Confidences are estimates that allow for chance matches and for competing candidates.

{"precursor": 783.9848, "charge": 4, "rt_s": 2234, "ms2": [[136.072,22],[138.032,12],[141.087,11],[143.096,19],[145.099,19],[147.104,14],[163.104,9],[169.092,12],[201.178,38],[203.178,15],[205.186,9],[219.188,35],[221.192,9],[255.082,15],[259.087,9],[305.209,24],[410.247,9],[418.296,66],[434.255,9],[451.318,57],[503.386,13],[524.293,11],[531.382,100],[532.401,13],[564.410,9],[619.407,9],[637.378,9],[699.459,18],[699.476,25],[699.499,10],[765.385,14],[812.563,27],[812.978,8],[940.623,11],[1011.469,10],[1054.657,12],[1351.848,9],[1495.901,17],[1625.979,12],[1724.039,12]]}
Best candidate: (+304.21)-LIPAIQNIEIVEGSGGPGTVK(+304.21)K(+304.21)
Probability correct: 99%
Mods: an iTRAQ 8-plex tag on the N-terminus, an iTRAQ 8-plex tag on K21 and an iTRAQ 8-plex tag on K22 | Chemical formula: C120[13C]21H242N35[15N]3O40 | Theoretical neutral mass: 3131.8686 Da | Explained intensity: 48% | Backbone bonds with an ion: 12 of 21 | Source protein: Bet v I/Major latex protein domain-containing protein (Ahy_B04g070188, A0A444ZFF7) | Organism: Arachis hypogaea | Precursor neutral mass: 3131.910 Da
Identified fragments:
mz,ion
531.382,b2+
418.296,b1+
451.318,y1+
812.563,b5+
699.476,b4+
1495.901,y10+
503.386,a2+
1724.039,y12+
1054.657,b7+
940.623,b6+
1351.848,y8+
619.407,y6++
812.978,y11++

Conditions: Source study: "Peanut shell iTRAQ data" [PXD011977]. The sample under study is from Arachis hypogaea. Experimental condition: run type: fraction series; material: shell; extract: high-pH reversed-phase peptide fraction; itraq channels: mixed treatment conditions. Proteins were subjected to digestion with trypsin. Source instrument: TripleTOF 5600.